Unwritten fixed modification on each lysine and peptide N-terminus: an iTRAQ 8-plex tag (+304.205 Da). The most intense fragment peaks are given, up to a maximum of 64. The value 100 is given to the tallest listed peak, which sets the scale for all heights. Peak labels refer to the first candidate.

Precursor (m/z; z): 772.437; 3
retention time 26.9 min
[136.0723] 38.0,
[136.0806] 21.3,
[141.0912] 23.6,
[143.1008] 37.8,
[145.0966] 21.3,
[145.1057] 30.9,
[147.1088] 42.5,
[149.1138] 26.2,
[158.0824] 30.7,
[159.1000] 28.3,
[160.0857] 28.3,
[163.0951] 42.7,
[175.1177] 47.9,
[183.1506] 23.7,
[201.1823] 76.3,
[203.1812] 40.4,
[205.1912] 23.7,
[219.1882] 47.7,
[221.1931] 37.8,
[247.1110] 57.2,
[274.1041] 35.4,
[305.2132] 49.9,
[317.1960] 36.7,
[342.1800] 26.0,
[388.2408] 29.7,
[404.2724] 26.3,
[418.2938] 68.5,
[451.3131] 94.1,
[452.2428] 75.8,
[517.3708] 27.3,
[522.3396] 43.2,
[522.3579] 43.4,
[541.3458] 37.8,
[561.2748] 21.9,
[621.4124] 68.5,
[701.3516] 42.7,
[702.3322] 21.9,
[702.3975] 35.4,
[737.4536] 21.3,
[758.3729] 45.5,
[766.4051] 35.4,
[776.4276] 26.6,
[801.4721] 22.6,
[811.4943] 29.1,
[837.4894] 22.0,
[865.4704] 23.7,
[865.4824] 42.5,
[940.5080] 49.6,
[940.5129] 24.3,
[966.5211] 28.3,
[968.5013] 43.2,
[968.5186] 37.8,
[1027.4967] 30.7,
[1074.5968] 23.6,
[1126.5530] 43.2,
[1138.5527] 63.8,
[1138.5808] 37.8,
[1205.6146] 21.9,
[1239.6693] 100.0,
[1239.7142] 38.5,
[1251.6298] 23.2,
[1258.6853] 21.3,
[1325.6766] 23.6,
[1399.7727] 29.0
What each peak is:
ion	m/z
y1	451.3131
y2	522.3579
y3	621.4124
b4	766.4051
b5	865.4704
b6	966.5211
b8	1138.5808
b5-CH4SO	801.4721
b10-CH4SO	1258.6853
cleaved tag	305.2132
Call: TM[+15.9949]VNVTGDLAGTTIVAK [0.90]
Mods: oxidation on M2 | Chemical formula: C86[13C]14H175N25[15N]2O32S | Calculated monoisotopic mass: 2314.3028 Da | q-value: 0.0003 | Species: Thermococcus eurythermalis

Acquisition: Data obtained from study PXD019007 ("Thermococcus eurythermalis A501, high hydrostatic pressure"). The origin of the sample is Thermococcus eurythermalis. Cells lysed in urea/thiourea/CHAPS, reduced, alkylated, acetone precipitated, trypsin digested, 8-plex iTRAQ labelled, pooled, SCX fractionated into 20 fractions; nano-LC C18 35 min gradient, TripleTOF 5600 IDA. Recorded for this sample: strain: A501; material: cells; medium: Thermococcales rich medium; genome: CP008887-CP008888. Digestion enzyme: trypsin. Acquired on TripleTOF 5600.